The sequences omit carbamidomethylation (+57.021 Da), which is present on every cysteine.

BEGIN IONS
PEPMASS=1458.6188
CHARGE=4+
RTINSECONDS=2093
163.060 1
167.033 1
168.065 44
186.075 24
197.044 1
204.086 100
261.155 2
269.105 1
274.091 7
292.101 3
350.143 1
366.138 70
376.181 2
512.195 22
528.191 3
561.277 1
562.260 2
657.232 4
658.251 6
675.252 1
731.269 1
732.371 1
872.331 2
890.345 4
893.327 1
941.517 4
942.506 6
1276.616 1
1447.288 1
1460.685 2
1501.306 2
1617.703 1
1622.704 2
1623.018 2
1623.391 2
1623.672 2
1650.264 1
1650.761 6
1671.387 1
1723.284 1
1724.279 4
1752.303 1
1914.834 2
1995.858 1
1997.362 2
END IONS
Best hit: MHYDQSQPPYYNVTAM(+15.99)NVPIAVWNGGK plus an N-glycan near 2733 Da; its composition is open, taking the precursor as the M+2 isotope peak
Probability: 0.90
Ion assignments: 168.065 -> oxonium HexNAc-2H2O, 186.075 -> oxonium HexNAc-H2O, 204.086 -> oxonium HexNAc, 261.155 -> y(3), 269.105 -> b(2), 274.091 -> oxonium NeuAc-H2O, 292.101 -> oxonium NeuAc, 366.138 -> oxonium HexHexNAc, 512.195 -> oxonium HexHexNAcFuc, 528.191 -> oxonium Hex2HexNAc, 561.277 -> y(5), 657.232 -> oxonium HexHexNAcNeuAc, 675.252 -> b(5), 872.331 -> b(7)-18, 890.345 -> b(7), 941.517 -> y(9), 1623.672 -> b(13), 1650.264 -> Y1^2+, 1723.284 -> Y1+Fuc^2+

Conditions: enzyme=trypsin. Fragmentation used: HCD.